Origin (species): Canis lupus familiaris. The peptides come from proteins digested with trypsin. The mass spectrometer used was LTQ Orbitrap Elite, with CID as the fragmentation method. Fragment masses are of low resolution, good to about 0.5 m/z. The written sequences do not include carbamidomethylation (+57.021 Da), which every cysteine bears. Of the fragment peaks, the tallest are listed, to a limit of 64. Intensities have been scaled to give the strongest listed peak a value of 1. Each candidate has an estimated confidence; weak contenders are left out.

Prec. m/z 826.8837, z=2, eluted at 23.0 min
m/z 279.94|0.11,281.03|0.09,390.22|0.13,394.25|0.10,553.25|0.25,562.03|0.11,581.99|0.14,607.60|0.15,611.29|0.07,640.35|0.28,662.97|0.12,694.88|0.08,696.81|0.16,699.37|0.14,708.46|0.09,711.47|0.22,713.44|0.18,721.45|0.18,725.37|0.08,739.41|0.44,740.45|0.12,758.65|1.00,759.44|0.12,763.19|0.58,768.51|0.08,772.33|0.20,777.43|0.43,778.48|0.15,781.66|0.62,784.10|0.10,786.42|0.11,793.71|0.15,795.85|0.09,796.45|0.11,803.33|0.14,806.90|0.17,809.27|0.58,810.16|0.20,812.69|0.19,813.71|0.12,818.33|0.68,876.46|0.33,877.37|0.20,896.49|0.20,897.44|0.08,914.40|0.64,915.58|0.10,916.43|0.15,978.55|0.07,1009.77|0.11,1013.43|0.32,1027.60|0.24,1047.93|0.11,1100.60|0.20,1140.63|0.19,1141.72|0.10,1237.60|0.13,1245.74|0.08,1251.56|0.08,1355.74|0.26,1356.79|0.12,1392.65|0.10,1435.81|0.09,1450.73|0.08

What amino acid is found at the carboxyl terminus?
It is lysine (K).

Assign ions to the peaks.
y4+: 390.22
y5+: 553.25
y6+: 640.35
y7+: 777.43
y8+: 914.40
y9+: 1027.60
y10+: 1140.63
y12+: 1355.74
y13++: 758.65
b6+: 739.41
b7+: 876.46
b8+: 1013.43
b9+: 1100.60
b11+: 1392.65
b11++: 696.81
b12++: 725.37
y8-H2O+: 896.49
y11-NH3+: 1251.56
b6-H2O+: 721.45
a6+: 711.47
precursor-H2O++: 818.33
b6+ isotope: 740.45
y7+ isotope: 778.48
b7+ isotope: 877.37
y8+ isotope: 915.58
y10+ isotope: 1141.72
y12+ isotope: 1356.79

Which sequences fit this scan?
* HCSQLIHHSYEGGK [99%]

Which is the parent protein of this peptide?
Glutathione S-transferase P (LOC476006, A0A8C0S631), residues 86 to 99.